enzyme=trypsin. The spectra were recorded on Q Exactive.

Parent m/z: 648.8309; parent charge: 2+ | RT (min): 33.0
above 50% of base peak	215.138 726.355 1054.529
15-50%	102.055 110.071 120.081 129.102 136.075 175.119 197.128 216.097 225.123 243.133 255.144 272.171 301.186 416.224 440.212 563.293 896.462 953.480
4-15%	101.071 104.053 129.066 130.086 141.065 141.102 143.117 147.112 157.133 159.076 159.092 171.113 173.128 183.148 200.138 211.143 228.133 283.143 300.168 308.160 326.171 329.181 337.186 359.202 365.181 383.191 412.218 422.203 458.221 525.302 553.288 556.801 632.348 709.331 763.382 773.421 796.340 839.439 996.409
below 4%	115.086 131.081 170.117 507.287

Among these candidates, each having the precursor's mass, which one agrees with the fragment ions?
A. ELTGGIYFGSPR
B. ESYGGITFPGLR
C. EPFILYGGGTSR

Answer: A
Matching the b and y ions to the spectrum gives 12 for A, 1 for B and 1 for C.

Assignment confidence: 99%
Fragment assignments: a1+ = 102.06 | F immonium = 120.08 | int(TG-CO) = 131.08 | Y immonium = 136.08 | int(TG-H2O) = 141.07 | int(GI-CO) = 143.12 | int(TG) = 159.08 | int(GI) = 171.11 | y1+ = 175.12 | a2+ = 215.14 | int(TGG) = 216.10 | b2-H2O+ = 225.12 | int(GGI) = 228.13 | b2+ = 243.13 | y2-NH3+ = 255.14 | y2+ = 272.17 | b3-H2O+ = 326.17 | int(LTGG) = 329.18 | y3+ = 359.20 | b4-H2O+ = 383.19 | y4+ = 416.22 | b5-H2O+ = 440.21 | b5+ = 458.22 | y5+ = 563.29 | y6-NH3+ = 709.33 | y6+ = 726.36 | y7+ = 839.44 | y8+ = 896.46 | y9+ = 953.48 | y10+ = 1054.53